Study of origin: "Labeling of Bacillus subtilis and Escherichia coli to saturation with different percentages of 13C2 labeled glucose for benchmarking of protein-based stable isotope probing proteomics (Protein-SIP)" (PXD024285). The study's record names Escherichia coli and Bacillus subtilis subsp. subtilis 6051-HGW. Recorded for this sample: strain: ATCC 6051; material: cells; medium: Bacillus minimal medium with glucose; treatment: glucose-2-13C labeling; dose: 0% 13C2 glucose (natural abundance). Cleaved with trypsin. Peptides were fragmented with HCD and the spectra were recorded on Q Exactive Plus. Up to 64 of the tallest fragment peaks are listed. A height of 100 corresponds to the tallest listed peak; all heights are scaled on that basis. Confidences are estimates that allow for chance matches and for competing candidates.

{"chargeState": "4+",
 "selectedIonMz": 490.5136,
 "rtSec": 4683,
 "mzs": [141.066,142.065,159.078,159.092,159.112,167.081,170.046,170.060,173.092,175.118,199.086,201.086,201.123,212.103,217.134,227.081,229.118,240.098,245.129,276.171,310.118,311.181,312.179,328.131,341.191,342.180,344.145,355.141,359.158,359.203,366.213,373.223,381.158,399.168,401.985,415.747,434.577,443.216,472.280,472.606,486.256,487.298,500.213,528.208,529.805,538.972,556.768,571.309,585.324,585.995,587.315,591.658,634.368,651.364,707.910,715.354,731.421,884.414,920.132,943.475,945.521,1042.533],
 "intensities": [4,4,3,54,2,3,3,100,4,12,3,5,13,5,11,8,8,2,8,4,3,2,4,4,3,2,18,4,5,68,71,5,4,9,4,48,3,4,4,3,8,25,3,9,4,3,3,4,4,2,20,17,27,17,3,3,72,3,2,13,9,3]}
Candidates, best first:
#1 WGTAELKDIDVPFKPSR (99%)
PTMs: none; Chemical formula: C90H139N23O26; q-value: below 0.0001; Source protein: Aconitate hydratase A (citB, P09339); Organism: Bacillus subtilis; Observed mass: 1958.025 Da
Matched peaks:
175.118	y1
359.203	y3
487.298	y4
634.368	y5
731.421	y6
366.213	y6++
415.747	y7++
945.521	y8
529.805	y9++
587.315	y10++
651.364	y11++
434.577	y11+++
707.910	y12++
472.280	y12+++
538.972	y14+++
591.658	y16+++
245.129	y2-NH3
341.191	y3-H2O
342.180	y3-NH3
884.414	b8-NH3
556.768	b10-NH3++
486.256	precursor-NH3++++
141.066	internal GT-H2O
159.078	internal GT
173.092	internal TA
201.086	internal AE
201.123	internal DI-CO
229.118	internal DI
276.171	internal FK
344.145	internal DID
359.158	internal GTAE
373.223	internal PFK
443.216	internal DIDV
159.092	W immonium